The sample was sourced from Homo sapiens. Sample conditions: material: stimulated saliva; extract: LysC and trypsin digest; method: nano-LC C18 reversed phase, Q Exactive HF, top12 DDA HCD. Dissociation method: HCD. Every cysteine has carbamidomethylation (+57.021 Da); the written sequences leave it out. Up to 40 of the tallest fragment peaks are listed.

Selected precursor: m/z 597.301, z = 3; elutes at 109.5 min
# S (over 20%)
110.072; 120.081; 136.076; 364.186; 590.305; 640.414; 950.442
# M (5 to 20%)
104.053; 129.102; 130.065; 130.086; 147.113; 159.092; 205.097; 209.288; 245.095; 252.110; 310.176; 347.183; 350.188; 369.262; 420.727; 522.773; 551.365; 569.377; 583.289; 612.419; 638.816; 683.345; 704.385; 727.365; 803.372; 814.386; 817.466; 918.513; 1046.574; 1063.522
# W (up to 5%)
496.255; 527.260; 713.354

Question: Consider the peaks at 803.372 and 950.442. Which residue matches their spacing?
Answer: Between the peaks lies a gap of 147.070, matching phenylalanine (F), for which the residue mass is 147.068.

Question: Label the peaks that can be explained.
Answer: y1 +K 147.113 | y2 +Y 310.176 | y3 +W 496.255 | y4 +S 583.289 | y6 +GY 803.372 | y7 +F 950.442 | y8 +L 1063.522 | y11²⁺ +PQH 713.354 | b2 +HN 252.110 | b5 +LPQ 590.305 | b6 +H 727.365 | b6²⁺ 364.186 | b7²⁺ +L 420.727 | b9²⁺ +FG 522.773 | y1-H2O 129.102 | y1-NH3 130.086 | b3-H2O 347.183 | b11-H2O²⁺ 638.816 | int. FG 205.097 | imm H 110.072 | imm F 120.081 | imm Y 136.076 | imm W 159.092

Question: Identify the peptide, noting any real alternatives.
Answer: HNLPQHLFGYSWYK
Confidence in the match: confident
Also possible: nothing close

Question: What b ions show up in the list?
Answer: b2, b5, b6, b7 and b9.

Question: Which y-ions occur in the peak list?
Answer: y1, y2, y3, y4, y6, y7, y8 and y11.

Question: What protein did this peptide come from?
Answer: Cell adhesion molecule CEACAM3 (CEACAM3, P40198), residues 56 to 69 (shared; other genes: 1).

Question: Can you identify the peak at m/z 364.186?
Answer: What appears at m/z 364.186 is b6²⁺, namely the first 6 residues (HNLPQH), charge 2+.